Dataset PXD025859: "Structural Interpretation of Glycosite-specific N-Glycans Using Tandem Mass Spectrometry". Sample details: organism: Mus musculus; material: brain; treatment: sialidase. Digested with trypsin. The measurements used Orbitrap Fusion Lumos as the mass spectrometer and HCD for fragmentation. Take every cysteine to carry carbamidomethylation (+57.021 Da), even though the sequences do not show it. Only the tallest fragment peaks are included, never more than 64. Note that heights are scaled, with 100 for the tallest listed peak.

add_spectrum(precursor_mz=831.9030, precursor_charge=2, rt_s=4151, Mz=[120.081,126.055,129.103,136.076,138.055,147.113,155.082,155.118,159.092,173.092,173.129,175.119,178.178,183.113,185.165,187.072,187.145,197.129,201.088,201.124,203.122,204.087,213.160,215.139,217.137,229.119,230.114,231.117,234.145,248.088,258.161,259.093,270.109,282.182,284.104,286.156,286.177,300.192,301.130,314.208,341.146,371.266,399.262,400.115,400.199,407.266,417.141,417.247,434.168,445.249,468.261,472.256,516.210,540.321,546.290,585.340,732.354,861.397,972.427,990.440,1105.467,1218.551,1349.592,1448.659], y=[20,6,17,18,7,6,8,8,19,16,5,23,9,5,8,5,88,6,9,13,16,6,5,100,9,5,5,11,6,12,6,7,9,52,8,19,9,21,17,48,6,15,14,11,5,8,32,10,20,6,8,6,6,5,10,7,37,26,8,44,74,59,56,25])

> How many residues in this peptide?
It has 14 residues.

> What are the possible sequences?
TLVMLDEQ(deam)GEQ(deam)LER
Confidence in the match: high

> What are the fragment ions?
175.119 = y1; 185.165 = int(LV-CO); 187.072 = int(Q(deam)G); 187.145 = a2; 197.129 = b2-H2O; 201.124 = int(LD-CO); 203.122 = int(VM-CO); 213.160 = int(LV); 215.139 = b2; 229.119 = int(LD); 231.117 = int(VM); 259.093 = int(EQ(deam)); 314.208 = b3; 417.247 = y3; 445.249 = b4; 540.321 = b5-H2O; 546.290 = y4; 732.354 = y6; 861.397 = y7; 972.427 = y8-H2O; 990.440 = y8; 1105.467 = y9; 1218.551 = y10; 1349.592 = y11; 1448.659 = y12

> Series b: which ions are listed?
b2, b3 and b4.

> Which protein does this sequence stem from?
Synaptosomal-associated protein 25 (SNAP25, P60878, Gallus gallus), residues 46 to 59 (not unique: other genes encoding it, 1).

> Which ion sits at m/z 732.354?
The peak at m/z 732.354 is y6: the last 6 residues (GEQLER), charge 1+.

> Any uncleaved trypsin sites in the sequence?
No missed sites.